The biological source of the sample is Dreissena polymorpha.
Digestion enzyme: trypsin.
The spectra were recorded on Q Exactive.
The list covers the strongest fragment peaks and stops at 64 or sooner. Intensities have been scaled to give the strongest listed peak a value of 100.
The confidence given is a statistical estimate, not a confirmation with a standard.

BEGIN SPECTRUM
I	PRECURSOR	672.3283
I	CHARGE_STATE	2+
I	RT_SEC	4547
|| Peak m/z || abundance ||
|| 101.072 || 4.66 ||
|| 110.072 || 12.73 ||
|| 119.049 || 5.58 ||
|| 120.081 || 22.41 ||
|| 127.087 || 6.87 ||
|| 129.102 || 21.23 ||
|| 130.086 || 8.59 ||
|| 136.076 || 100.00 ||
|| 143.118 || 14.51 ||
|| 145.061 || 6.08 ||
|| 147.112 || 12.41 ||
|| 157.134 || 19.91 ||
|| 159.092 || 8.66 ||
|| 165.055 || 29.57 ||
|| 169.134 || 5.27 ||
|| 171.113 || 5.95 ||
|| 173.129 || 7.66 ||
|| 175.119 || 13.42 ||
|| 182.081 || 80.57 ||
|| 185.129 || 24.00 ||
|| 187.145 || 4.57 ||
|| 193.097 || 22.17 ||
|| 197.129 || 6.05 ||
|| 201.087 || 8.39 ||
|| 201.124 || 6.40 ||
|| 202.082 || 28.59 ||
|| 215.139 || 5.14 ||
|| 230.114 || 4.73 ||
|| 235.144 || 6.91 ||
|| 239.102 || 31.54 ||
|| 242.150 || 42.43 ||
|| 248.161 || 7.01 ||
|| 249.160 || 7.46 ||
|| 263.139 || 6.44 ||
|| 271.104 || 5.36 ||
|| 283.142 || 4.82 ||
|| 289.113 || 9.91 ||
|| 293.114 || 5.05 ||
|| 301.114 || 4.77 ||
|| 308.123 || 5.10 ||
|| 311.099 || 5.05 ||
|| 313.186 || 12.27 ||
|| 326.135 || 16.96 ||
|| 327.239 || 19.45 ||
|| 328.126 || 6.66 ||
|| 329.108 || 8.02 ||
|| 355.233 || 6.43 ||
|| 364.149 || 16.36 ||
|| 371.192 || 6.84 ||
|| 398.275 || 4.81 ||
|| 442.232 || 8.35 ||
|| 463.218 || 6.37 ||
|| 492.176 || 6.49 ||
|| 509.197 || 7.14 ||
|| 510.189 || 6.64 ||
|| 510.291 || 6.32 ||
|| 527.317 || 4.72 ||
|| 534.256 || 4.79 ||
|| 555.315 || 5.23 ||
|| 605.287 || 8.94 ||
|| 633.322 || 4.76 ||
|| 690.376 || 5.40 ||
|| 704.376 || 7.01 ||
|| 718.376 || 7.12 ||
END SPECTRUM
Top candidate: LAGIAEYVSNSGY
Estimated probability: 0.99
Mass error: +1.2 ppm
Share of listed intensity explained: 62%
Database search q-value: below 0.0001
Protein's organism: Dreissena polymorpha
Precursor neutral mass: 1342.642 Da
Order not shown by the fragments: L1-A2, A5-E6, V8-N10
Annotated peaks: 182.081 = y(1) | 239.102 = y(2) | 326.135 = y(3) | 185.129 = b(2) | 242.150 = b(3) | 355.233 = b(4) | 555.315 = b(6) | 718.376 = b(7) | 308.123 = y(3)-H2O | 509.197 = y(5)-H2O | 157.134 = a(2) | 327.239 = a(4) | 527.317 = a(6) | 143.118 = int. GI-CO | 145.061 = int. SG | 171.113 = int. GI | 201.087 = int. AE | 202.082 = int. SN | 235.144 = int. YV-CO | 263.139 = int. YV | 271.104 = int. SNS-H2O | 289.113 = int. SNS | 293.114 = int. EY | 313.186 = int. AGIA | 364.149 = int. AEY | 371.192 = int. GIAE | 463.218 = int. AEYV | 136.076 = Y immonium